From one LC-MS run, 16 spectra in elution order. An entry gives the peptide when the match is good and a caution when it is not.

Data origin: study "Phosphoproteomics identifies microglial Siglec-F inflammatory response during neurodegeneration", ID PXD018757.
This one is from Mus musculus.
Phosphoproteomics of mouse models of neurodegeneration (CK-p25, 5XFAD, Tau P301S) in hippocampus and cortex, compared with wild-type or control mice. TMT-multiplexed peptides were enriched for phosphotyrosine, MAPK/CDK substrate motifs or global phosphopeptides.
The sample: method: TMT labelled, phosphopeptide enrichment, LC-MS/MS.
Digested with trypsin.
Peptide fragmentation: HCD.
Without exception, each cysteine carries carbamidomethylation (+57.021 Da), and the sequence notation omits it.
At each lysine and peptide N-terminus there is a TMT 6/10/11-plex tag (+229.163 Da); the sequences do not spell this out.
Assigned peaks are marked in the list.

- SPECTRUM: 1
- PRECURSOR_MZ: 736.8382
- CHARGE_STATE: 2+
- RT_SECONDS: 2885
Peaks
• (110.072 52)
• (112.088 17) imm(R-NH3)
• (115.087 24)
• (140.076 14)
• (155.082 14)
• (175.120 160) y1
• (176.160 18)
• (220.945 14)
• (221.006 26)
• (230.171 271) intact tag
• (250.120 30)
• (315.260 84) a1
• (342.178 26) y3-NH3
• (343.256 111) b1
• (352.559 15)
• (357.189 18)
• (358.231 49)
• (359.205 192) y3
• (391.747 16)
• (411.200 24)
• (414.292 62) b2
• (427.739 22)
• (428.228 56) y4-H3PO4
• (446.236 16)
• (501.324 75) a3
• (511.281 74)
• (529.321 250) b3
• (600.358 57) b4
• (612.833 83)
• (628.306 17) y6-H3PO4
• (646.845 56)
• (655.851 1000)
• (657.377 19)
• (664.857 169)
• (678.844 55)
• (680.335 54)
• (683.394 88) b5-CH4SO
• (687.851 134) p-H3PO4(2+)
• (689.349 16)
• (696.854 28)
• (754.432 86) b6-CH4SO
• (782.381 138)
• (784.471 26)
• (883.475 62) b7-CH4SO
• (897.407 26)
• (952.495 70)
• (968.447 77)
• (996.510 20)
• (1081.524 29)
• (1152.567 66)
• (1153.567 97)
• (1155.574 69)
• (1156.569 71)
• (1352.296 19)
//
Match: LADAM(ox)AES(ph)PSR
Estimated confidence: near certain, 99%
Elemental formula: C54[13C]4H99N15[15N]O24PS; Explained intensity: 40%; Protein: BCAS3 microtubule associated cell migration factor (Bcas3, Q8CCN5); Taxon: Mus musculus; Order not shown by the fragments: M5-S8, P9-S10

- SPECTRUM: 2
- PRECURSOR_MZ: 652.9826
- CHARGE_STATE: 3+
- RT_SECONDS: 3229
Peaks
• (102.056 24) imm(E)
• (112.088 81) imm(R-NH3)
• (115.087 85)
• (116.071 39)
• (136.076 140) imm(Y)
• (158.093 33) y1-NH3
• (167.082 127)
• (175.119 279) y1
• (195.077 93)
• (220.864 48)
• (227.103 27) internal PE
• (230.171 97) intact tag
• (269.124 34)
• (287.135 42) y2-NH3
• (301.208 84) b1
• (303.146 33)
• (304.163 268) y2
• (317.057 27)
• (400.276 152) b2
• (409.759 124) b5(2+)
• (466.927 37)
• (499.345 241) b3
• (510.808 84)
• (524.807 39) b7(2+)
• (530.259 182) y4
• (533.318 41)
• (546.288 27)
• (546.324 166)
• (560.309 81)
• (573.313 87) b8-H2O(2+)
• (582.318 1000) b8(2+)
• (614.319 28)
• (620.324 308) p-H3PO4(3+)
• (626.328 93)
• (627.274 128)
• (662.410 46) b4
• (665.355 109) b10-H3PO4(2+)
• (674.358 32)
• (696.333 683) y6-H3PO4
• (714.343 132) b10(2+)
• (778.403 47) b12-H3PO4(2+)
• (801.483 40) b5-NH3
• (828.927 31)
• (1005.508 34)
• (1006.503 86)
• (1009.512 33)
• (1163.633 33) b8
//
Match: AVVYRETDPS(ph)PEER
Estimated confidence: near certain, 99%
Elemental formula: C78[13C]4H131N21[15N]O31P; Explained intensity: 76%; Protein: Band 4.1-like protein 1 (Epb41l1, Q9Z2H5); Taxon: Mus musculus; Order not shown by the fragments: E6-T7, P9-S10, P11-E12

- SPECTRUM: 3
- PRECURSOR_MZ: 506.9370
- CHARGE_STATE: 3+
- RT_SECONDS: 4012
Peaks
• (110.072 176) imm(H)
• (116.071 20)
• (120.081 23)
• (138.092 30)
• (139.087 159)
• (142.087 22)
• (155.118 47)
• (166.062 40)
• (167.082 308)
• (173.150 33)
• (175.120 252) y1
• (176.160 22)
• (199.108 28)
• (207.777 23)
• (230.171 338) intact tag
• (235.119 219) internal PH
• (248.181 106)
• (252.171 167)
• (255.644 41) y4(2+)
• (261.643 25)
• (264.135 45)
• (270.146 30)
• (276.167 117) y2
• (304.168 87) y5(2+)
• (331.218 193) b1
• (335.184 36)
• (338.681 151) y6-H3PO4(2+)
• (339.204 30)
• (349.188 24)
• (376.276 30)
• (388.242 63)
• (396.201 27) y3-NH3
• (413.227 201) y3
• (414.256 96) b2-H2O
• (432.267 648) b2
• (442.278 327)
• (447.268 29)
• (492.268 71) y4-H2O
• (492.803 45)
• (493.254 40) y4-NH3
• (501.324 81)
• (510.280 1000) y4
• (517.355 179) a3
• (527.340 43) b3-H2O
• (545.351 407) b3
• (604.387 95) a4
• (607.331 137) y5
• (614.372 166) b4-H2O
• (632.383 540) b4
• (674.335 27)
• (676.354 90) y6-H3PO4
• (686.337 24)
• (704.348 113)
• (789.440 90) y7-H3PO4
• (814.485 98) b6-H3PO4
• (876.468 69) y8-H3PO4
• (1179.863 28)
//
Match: TTLSLS(ph)PPHTR
Estimated confidence: near certain, 99%
Elemental formula: C60[13C]4H109N17[15N]O22P; Explained intensity: 74%; Protein: DNA polymerase lambda (Poll, Q9QXE2); Taxon: Mus musculus; Order not shown by the fragments: L5-S6

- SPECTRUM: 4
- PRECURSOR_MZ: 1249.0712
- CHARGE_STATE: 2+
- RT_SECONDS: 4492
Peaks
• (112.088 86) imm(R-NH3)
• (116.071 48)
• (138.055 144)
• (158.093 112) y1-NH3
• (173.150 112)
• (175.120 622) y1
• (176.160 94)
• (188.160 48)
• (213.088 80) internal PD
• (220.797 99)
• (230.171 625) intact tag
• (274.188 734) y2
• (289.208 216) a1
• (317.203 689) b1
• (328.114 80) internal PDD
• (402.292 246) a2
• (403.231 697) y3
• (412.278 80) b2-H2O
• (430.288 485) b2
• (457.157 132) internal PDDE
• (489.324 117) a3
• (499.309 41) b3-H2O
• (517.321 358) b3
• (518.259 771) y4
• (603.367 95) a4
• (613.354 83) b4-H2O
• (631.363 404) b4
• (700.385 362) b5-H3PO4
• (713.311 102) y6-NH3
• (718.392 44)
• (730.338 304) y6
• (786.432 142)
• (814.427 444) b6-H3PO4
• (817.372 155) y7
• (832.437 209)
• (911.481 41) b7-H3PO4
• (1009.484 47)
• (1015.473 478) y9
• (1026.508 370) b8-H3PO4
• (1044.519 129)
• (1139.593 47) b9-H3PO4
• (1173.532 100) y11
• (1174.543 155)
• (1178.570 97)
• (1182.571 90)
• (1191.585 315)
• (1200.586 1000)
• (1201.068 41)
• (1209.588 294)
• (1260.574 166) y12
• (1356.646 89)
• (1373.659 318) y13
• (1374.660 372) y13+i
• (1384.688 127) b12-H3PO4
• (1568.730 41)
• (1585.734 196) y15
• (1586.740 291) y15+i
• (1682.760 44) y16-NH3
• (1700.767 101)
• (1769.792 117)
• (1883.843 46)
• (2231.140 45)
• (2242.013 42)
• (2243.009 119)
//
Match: SLSNS(ph)NPDISGTPTSPDDEVR
Estimated confidence: near certain, 98%
Elemental formula: C96[13C]4H163N27[15N]O44P; Explained intensity: 74%; Protein: Dedicator of cytokinesis protein 7 (Dock7, Q8R1A4); Taxon: Mus musculus; Order not shown by the fragments: S5-N6, P7-D8, G11-T12, P13-T14, P16-D17

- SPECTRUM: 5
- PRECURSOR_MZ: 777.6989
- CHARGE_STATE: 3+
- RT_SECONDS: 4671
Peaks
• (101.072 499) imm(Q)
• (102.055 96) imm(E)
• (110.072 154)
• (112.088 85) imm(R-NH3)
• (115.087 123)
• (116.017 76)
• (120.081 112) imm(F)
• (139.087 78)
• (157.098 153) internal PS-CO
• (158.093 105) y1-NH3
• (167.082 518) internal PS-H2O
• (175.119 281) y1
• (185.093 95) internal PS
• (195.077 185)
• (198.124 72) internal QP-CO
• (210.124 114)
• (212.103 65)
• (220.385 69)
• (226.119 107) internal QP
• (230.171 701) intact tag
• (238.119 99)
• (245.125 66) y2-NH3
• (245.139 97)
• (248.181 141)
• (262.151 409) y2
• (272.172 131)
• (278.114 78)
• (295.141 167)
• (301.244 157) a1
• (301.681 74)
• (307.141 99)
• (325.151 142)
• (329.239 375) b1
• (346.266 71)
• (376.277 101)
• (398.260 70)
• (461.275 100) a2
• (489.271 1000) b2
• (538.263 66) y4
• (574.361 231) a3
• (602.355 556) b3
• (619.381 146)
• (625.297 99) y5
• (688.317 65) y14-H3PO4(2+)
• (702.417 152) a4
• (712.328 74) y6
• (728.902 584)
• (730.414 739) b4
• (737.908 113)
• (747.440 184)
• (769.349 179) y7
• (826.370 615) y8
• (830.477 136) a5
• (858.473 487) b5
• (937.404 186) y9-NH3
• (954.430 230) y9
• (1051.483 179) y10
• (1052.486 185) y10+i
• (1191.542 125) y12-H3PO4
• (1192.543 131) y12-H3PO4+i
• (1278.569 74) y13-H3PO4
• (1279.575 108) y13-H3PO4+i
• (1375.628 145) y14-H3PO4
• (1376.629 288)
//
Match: VCLQQPSAS(ph)PQGGSSFESR
Estimated confidence: very likely, 90%
Competing matches: VCLQQPS(ph)ASPQGGSSFESR (long shot, 10%)
The site of the modification is ambiguous.
Elemental formula: C91[13C]4H153N27[15N]O36PS; Explained intensity: 74%; Protein: Ribosomal protein S6 kinase delta-1 (Rps6kc1, Q8BLK9); Taxon: Mus musculus; Order not shown by the fragments: P6-S9, F16-E17

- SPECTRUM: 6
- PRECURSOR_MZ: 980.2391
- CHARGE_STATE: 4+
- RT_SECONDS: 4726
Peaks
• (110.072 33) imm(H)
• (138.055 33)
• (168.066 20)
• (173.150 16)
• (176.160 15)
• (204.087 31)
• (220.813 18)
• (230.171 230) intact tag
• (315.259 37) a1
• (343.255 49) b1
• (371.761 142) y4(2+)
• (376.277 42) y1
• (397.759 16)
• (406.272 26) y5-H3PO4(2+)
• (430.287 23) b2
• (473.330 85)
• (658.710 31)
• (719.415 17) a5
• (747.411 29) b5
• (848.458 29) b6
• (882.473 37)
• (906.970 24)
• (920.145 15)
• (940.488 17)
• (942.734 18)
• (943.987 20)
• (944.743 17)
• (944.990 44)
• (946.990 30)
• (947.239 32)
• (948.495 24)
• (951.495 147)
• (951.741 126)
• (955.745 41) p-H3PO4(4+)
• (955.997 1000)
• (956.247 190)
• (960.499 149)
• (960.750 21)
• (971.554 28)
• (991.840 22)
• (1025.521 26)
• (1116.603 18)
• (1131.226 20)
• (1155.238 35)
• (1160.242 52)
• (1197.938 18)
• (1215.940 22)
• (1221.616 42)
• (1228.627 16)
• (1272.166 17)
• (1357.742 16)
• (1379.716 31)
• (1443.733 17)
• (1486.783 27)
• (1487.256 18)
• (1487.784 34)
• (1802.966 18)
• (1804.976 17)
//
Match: LSSTETSQSQSSHEEFRQEVTGSSAVS(ph)PIRK
Estimated confidence: toss-up, 45%

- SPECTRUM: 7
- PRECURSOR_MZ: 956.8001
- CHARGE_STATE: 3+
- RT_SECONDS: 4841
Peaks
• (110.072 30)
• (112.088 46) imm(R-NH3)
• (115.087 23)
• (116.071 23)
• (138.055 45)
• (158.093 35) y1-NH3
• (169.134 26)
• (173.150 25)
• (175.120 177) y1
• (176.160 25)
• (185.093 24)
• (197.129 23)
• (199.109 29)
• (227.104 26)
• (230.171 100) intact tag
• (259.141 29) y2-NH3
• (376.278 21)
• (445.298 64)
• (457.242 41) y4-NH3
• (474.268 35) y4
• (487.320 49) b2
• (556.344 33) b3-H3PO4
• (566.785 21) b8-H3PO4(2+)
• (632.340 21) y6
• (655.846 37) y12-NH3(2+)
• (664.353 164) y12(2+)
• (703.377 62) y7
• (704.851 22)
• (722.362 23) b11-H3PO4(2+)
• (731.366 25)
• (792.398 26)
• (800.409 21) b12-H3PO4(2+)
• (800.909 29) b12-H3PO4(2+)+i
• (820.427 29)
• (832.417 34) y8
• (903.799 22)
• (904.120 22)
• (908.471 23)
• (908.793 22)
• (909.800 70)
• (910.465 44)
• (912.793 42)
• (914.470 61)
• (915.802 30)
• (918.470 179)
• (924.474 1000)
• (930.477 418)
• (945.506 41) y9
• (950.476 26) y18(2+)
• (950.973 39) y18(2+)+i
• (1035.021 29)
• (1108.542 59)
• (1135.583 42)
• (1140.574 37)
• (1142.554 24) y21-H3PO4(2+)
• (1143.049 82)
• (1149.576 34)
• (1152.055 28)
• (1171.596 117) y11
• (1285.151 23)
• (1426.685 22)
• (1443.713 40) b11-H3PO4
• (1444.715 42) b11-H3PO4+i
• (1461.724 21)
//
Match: TRS(ph)WESSSPVDRPELEAASPTTR
Estimated confidence: likely, 70%
Competing matches: TRSWESSS(ph)PVDRPELEAASPTTR (long shot, 15%); TRSWES(ph)SSPVDRPELEAASPTTR (long shot, 5%)
The site of the modification is ambiguous.
Protein: Zinc finger C3HC-type protein 1 (Zc3hc1, Q80YV2); Taxon: Mus musculus

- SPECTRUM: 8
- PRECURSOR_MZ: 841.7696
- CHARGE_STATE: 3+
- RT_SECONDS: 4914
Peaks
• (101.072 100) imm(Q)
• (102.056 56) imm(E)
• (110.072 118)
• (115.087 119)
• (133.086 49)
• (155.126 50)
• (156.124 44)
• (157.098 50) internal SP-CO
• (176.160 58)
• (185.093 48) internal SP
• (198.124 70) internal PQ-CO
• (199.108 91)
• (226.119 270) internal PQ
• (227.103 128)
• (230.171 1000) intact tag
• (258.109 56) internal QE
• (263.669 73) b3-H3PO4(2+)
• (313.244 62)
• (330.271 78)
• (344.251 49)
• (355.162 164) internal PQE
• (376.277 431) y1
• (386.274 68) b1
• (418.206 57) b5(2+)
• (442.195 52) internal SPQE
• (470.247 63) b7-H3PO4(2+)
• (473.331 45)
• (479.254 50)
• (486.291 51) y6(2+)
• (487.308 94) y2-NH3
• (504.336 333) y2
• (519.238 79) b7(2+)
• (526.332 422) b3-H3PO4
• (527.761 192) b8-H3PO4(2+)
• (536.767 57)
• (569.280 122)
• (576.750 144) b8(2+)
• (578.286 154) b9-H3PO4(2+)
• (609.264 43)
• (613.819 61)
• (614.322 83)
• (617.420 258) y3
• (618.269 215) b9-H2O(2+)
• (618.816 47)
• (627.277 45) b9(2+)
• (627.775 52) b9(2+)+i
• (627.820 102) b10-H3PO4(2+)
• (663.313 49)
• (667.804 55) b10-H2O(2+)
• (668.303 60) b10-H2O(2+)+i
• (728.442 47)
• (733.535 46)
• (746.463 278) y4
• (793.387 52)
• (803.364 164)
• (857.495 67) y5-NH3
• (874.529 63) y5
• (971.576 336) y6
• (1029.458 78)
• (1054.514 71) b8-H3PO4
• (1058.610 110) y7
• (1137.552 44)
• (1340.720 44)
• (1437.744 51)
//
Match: RAS(ph)PNSDDTVLSPQELQK
Estimated confidence: near certain, 99%
Elemental formula: C98[13C]8H178N27[15N]2O39P; Explained intensity: 75%; Protein: Armadillo repeat-containing X-linked protein 3 (Armcx3, Q8BHS6); Taxon: Mus musculus; Order not shown by the fragments: A2-N5, S6-D7, V10-L11

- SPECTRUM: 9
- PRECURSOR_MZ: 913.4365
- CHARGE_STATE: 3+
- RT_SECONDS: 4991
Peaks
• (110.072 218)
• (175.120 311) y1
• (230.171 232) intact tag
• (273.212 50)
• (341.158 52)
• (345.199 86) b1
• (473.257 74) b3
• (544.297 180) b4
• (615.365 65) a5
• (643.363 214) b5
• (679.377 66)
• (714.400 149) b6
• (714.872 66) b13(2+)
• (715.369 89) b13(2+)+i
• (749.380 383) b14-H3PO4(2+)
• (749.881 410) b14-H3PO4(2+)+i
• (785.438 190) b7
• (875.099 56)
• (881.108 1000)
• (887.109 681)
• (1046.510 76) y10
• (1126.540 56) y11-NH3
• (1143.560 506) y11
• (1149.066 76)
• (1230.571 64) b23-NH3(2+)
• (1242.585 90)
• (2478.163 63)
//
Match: DGAAVAAVSADRDS(ph)PPCAGLNATSR
Estimated confidence: very likely, 90%
Elemental formula: C105[13C]4H182N34[15N]O43PS; Explained intensity: 57%; Order not shown by the fragments: G2-A3, V8-D13, P16-S24

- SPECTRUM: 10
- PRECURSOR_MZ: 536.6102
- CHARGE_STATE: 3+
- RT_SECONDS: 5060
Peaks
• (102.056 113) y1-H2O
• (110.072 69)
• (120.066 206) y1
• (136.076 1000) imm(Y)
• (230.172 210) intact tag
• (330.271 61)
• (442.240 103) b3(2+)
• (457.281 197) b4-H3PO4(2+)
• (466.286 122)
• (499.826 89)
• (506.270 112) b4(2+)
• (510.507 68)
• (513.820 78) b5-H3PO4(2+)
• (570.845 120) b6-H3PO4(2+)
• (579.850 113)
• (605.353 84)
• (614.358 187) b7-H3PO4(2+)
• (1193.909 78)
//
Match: S(ph)KEQLNSYT
Estimated confidence: near certain, 98%
Elemental formula: C61[13C]8H113N14[15N]2O25P; Explained intensity: 77%; Protein: Neuronal membrane glycoprotein M6-b (Gpm6b, P35803); Taxon: Mus musculus; Order not shown by the fragments: S1-E3, L5-Y8

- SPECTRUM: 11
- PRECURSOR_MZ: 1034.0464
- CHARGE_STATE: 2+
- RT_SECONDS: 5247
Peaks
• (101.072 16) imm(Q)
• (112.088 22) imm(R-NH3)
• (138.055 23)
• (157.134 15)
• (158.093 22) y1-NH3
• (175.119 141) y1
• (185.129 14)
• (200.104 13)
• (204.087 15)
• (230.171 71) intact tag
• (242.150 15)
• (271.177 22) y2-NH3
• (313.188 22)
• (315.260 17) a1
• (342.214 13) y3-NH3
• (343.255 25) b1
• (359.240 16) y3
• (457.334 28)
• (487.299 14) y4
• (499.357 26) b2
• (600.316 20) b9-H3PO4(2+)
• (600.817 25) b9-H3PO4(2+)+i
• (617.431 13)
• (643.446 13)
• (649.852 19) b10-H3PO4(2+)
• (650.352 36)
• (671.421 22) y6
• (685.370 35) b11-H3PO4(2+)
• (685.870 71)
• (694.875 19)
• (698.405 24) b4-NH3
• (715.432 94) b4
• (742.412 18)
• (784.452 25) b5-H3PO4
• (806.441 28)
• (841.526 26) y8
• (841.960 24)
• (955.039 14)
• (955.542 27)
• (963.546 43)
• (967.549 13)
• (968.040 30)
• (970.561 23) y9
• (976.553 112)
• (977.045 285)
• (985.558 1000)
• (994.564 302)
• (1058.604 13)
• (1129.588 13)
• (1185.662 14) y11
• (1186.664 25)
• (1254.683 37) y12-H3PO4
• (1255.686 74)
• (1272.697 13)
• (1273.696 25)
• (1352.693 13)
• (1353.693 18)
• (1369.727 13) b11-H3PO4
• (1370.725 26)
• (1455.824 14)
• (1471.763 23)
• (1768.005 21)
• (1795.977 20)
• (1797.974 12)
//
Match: LRTDS(ph)QSEAVAIQAIR
Estimated confidence: likely, 80%
Competing matches: LRT(ph)DSQSEAVAIQAIR (long shot, 15%)
The site of the modification is ambiguous.
Protein: Arf-GAP with GTPase, ANK repeat and PH domain-containing protein 2 (Agap2, Q3UHD9); Taxon: Mus musculus

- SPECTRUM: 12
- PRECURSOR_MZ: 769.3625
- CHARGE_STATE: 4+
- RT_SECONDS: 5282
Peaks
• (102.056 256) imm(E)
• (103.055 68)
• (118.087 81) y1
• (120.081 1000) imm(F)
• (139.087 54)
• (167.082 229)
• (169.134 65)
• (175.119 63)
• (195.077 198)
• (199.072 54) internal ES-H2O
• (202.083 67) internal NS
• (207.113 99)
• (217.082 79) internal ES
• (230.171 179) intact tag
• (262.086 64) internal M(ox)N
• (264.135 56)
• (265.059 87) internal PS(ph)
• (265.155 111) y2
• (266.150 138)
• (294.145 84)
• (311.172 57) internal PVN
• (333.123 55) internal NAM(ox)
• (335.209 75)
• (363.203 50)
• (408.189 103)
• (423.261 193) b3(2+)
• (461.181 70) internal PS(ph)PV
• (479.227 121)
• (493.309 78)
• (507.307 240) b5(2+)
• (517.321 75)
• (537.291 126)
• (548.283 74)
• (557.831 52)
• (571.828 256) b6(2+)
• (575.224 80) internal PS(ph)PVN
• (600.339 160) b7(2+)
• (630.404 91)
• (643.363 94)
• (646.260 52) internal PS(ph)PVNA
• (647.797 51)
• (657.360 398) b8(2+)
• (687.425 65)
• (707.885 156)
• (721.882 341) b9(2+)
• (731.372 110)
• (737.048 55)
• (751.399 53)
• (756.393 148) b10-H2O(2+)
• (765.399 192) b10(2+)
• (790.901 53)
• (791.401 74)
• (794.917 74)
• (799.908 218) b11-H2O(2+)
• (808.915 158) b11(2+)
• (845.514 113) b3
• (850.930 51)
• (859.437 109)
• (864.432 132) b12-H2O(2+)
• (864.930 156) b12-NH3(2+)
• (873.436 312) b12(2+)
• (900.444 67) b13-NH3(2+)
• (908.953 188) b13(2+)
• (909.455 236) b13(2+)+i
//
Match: EKEPAEGNESSEAPS(ph)PVNAM(ox)NSFV
Estimated confidence: likely, 80%
Competing matches: EKEPAEGNESSEAPSPVNAM(ox)NS(ph)FV (long shot, 15%)
The site of the modification is ambiguous.
Protein: Neuronal cell adhesion molecule (Nrcam, Q810U4); Taxon: Mus musculus

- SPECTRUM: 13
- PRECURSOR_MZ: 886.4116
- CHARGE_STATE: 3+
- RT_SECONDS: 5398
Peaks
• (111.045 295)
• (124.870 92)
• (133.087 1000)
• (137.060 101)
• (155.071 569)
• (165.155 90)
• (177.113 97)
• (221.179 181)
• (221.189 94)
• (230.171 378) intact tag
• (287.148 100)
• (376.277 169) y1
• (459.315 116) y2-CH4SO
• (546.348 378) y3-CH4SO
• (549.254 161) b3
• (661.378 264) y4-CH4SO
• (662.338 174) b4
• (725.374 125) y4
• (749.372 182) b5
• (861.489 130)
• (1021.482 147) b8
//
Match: GDM(ox)ISQSGLSNSTES(ph)LDSM(ox)K
Estimated confidence: long shot, 25%
Competing matches: GDM(ox)ISQSGLS(ph)NSTESLDSM(ox)K (long shot, 25%); GDM(ox)ISQSGLSNS(ph)TESLDSM(ox)K (long shot, 20%); GDM(ox)ISQSGLSNST(ph)ESLDSM(ox)K (long shot, 15%)
The site of the modification is ambiguous.
Protein: Disks large-associated protein 1 (Dlgap1, Q9D415); Taxon: Mus musculus

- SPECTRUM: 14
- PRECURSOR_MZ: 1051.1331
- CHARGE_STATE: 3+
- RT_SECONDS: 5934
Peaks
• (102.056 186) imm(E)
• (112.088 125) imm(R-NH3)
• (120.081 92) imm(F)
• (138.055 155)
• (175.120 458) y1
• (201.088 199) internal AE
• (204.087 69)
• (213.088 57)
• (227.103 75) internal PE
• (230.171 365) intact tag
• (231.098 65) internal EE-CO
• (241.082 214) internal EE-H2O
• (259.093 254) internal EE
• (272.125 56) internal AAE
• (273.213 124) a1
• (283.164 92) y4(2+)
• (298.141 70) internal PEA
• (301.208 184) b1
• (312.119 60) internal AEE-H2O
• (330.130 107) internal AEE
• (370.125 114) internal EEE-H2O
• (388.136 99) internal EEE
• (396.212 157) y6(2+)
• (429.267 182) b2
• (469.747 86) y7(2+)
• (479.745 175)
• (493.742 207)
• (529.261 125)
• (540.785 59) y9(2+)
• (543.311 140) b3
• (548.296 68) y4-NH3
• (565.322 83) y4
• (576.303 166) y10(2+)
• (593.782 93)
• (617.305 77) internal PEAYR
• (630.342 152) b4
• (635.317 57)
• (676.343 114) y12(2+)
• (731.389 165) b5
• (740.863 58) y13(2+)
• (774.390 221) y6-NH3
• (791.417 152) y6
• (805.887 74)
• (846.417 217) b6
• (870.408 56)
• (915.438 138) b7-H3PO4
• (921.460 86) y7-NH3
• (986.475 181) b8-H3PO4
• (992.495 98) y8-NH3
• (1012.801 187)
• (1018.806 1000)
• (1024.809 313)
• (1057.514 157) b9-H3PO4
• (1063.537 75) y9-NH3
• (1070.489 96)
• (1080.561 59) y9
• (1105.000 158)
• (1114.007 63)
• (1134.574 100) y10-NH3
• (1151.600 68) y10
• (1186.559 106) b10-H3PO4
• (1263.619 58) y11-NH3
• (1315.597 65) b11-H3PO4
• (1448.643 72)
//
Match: AQNSTDS(ph)AAEEEEEAEAAAFPEAYRR
Estimated confidence: near certain, 99%
Elemental formula: C125[13C]4H197N35[15N]O54P; Explained intensity: 68%; Protein: Brain-enriched guanylate kinase-associated protein (Begain, Q68EF6); Taxon: Mus musculus; Order not shown by the fragments: S7-E13, A15-E16, P21-E22, A23-R25

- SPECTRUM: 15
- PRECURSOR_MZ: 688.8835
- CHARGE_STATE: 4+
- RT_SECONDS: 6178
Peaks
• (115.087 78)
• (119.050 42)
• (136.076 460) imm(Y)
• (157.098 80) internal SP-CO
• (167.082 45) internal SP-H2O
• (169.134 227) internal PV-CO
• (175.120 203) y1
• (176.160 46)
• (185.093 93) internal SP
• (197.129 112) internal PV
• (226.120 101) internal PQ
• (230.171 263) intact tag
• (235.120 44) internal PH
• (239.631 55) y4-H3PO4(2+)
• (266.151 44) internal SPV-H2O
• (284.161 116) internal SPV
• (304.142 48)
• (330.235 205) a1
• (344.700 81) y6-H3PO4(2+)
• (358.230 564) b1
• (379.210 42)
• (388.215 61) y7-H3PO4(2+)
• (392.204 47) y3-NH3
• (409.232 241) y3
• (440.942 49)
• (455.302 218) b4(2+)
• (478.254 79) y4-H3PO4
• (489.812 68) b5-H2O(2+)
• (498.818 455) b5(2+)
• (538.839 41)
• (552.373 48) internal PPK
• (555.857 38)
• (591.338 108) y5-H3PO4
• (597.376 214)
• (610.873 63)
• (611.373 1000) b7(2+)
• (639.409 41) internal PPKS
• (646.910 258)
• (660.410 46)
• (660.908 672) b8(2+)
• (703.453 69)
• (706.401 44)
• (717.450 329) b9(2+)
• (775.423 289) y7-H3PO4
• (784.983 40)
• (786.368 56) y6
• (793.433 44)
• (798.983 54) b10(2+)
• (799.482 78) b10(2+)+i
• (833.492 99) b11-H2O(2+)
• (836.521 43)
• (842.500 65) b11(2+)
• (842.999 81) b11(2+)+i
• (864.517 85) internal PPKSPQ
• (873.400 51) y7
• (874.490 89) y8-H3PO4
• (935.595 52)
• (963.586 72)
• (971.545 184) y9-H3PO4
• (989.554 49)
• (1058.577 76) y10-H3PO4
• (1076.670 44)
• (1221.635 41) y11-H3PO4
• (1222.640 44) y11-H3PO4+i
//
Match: QPPKSPQVLYSPVSPLS(ph)PHR
Estimated confidence: near certain, 99%
Elemental formula: C117[13C]8H201N30[15N]2O35P; Explained intensity: 84%; Protein: Protein bassoon (Bsn, O88737); Taxon: Mus musculus; Order not shown by the fragments: P2-K4, P6-Q7, P12-V13, P15-S17, P18-H19

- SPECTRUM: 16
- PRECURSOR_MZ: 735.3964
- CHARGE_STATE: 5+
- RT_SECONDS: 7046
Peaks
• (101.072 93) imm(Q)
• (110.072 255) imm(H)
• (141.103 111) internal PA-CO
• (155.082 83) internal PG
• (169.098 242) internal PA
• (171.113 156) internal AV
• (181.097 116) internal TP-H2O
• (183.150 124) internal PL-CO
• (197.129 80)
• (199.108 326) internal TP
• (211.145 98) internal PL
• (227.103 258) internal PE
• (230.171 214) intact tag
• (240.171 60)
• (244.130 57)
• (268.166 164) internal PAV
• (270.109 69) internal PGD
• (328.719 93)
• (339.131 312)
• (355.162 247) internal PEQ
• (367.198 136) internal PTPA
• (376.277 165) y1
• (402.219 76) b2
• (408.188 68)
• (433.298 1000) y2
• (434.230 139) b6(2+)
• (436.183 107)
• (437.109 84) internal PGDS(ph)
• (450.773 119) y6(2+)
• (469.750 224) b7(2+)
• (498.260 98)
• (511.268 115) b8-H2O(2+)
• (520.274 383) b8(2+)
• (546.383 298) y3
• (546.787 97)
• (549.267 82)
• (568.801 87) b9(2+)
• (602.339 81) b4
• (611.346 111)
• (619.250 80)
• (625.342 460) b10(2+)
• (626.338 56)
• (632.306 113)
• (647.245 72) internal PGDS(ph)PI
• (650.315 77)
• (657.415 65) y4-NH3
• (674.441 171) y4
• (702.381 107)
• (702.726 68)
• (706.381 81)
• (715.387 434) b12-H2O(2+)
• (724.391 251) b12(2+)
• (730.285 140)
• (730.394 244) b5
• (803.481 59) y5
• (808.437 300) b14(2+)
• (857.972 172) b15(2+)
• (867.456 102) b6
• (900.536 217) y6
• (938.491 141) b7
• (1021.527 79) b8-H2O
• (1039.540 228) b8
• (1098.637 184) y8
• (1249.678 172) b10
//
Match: GDLSQHATPLPTPAVLPGDS(ph)PITPTPEQIGK
Estimated confidence: toss-up, 60%
Competing matches: GDLSQHATPLPTPAVLPGDSPIT(ph)PTPEQIGK (long shot, 35%)
The site of the modification is ambiguous.
Protein: Target of Myb1 membrane trafficking protein (Tom1, O88746); Taxon: Mus musculus